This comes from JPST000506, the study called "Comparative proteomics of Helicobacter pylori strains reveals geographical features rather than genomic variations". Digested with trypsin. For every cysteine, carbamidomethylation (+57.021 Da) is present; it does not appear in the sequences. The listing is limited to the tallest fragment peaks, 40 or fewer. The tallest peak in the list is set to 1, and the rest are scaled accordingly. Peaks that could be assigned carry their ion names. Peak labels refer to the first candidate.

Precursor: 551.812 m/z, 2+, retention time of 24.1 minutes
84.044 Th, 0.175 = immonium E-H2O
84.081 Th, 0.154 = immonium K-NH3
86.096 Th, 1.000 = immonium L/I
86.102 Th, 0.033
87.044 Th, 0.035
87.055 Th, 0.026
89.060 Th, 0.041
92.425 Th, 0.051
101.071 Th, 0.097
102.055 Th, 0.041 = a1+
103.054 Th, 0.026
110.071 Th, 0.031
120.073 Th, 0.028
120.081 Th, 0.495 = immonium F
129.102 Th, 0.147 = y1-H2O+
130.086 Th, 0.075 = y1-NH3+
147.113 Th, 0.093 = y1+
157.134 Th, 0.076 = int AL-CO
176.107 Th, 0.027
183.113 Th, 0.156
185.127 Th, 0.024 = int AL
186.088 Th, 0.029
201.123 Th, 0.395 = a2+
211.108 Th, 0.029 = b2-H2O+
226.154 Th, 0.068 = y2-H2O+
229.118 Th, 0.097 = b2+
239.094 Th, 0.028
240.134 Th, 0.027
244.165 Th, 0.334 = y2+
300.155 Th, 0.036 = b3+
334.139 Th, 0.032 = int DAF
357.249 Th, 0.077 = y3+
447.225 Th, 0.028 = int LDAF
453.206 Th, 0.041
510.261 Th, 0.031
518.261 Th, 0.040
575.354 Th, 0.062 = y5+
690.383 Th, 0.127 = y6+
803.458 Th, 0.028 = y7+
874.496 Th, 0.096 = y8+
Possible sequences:
1. EVALDAFLPK (prob. 0.99)
Mods: none; Theoretical neutral mass: 1101.6070 Da; Share of listed intensity explained: 83%; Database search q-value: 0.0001; Observed mass: 1101.609 Da; Order not fixed by the main ion series: E1-V2, A6-F7